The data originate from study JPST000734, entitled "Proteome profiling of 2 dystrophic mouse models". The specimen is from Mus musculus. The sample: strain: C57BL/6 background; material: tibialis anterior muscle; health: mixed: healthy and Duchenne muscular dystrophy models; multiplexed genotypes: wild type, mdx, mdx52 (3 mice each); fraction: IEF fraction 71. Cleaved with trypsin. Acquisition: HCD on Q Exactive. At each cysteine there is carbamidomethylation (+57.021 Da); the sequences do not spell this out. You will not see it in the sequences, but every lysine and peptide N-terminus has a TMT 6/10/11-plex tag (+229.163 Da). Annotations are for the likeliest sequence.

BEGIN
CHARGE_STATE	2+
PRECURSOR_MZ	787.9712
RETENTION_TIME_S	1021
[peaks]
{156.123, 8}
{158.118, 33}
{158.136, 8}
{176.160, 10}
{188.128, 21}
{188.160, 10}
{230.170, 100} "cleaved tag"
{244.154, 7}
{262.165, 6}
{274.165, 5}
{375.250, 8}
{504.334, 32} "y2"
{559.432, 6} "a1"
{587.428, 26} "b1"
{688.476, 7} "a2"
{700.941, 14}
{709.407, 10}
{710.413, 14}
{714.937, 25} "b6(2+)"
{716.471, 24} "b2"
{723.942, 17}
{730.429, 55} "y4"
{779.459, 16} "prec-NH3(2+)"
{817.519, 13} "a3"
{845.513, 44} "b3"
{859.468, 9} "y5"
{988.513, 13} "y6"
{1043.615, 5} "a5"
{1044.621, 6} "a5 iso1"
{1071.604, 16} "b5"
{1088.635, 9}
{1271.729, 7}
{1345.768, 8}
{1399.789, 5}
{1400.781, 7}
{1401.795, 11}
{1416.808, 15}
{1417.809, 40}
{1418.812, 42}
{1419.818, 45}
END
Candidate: KEEPEKQ
Confidence: 95%
Also possible: none in contention
PTMs: only the fixed ones; Matched intensity: 53%; Backbone bonds with an ion: 5 of 6; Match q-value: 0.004; Protein's organism: Mus musculus; Precursor neutral mass: 1573.928 Da; Order taken from the database: P4-E5